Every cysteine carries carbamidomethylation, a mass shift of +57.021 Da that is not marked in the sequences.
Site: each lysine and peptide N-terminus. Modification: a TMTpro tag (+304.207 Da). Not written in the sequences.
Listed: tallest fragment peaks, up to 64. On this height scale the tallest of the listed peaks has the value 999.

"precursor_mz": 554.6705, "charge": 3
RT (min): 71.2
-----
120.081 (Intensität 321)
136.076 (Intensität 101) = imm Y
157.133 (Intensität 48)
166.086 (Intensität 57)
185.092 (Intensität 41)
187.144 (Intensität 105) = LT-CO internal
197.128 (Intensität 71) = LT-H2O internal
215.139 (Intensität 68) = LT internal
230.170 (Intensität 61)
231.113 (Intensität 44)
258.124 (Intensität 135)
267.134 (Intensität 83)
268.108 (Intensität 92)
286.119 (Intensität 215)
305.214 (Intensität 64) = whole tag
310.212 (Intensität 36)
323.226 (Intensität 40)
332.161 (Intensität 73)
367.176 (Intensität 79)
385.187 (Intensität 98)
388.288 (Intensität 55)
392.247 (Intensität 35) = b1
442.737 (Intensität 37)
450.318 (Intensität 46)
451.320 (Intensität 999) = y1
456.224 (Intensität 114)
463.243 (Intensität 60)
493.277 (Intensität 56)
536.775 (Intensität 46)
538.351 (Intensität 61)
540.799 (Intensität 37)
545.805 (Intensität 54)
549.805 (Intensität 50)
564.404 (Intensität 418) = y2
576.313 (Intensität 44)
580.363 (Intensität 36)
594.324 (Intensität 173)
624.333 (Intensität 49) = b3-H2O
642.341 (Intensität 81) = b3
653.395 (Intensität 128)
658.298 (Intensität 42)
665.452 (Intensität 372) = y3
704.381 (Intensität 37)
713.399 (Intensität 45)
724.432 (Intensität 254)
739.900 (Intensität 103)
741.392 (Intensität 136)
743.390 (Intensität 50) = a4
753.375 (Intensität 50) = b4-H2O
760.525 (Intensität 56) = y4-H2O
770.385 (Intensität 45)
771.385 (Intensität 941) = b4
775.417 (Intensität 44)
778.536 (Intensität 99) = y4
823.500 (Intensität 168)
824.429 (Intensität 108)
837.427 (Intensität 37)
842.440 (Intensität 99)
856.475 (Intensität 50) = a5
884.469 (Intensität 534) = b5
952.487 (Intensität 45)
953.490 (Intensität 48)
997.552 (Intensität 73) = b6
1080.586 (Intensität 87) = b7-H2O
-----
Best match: SYSEILTLK [very high, 99%]
Mods: only the fixed ones; Calculated mass: 1660.9897 Da; Precursor mass error: +0.0 ppm; Matched intensity: 54%; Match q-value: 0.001; Source protein: Autotaxin (Enpp2, Q9R1E6); Species: Mus musculus; Measured neutral mass: 1660.990 Da; Order taken from the database: Y2-S3

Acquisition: The sample material stems from Mus musculus. Enzyme: trypsin. The peptide ions were fragmented by HCD.